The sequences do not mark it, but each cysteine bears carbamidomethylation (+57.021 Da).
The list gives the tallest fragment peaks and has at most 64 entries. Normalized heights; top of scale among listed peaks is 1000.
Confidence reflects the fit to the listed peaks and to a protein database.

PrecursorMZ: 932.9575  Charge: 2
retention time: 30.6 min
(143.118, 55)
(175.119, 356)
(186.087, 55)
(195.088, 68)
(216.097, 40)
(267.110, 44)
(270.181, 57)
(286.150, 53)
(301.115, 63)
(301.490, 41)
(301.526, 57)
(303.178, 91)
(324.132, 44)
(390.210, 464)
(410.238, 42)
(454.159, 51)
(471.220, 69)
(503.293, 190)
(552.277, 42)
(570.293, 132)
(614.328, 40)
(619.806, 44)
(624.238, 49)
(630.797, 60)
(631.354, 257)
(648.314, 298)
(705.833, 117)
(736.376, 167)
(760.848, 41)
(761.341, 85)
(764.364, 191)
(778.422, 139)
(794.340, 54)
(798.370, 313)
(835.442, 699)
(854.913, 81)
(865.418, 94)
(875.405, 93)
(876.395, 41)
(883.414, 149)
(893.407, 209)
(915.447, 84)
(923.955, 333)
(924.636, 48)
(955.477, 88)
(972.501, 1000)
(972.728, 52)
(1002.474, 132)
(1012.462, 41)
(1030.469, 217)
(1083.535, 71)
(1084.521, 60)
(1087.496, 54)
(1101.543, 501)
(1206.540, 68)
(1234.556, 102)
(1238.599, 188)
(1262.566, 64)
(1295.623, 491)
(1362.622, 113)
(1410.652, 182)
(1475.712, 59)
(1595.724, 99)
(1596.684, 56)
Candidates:
1) VGIGQDGHEHGFQLSQR, 50%
2) VGIGQDGHEHGFQISQR, 50%
These differ only by I and L, which have the same mass.
Neutral mass: 1863.900 Da
Fragment matches (best match): [(175.119, "y1"), (186.087, "int. GQ"), (195.088, "int. GH"), (216.097, "int. SQ"), (267.110, "int. HE"), (270.181, "b3"), (286.150, "y2-NH3"), (301.115, "int. GQD"), (303.178, "y2"), (324.132, "int. GHE"), (390.210, "y3"), (503.293, "y4"), (552.277, "b6-H2O"), (570.293, "b6"), (614.328, "y5-NH3"), (619.806, "y10^2"), (631.354, "y5"), (648.314, "y11^2"), (705.833, "y12^2"), (736.376, "a8"), (760.848, "y13-H2O^2"), (761.341, "y13-NH3^2"), (764.364, "b8"), (778.422, "y6"), (798.370, "y14^2"), (835.442, "y7"), (854.913, "y15^2"), (865.418, "a9"), (875.405, "b9-H2O"), (876.395, "b9-NH3"), (883.414, "y16^2"), (893.407, "b9"), (923.955, "parent-H2O^2"), (955.477, "y8-NH3"), (972.501, "y8"), (1002.474, "a10"), (1012.462, "b10-H2O"), (1030.469, "b10"), (1083.535, "y9-H2O"), (1084.521, "y9-NH3"), (1087.496, "b11"), (1101.543, "y9"), (1234.556, "b12"), (1238.599, "y10"), (1295.623, "y11"), (1362.622, "b13"), (1410.652, "y12"), (1475.712, "b14"), (1595.724, "y14")]

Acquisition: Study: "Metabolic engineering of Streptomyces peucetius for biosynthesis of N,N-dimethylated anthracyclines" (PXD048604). Origin (species): Streptomyces peucetius subsp. caesius. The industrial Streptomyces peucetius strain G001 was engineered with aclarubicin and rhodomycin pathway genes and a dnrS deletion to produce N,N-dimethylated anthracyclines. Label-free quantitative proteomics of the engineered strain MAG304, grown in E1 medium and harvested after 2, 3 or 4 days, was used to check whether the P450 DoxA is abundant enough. The peptides come from proteins digested with trypsin. Fragmentation: HCD; instrument: Q Exactive HF.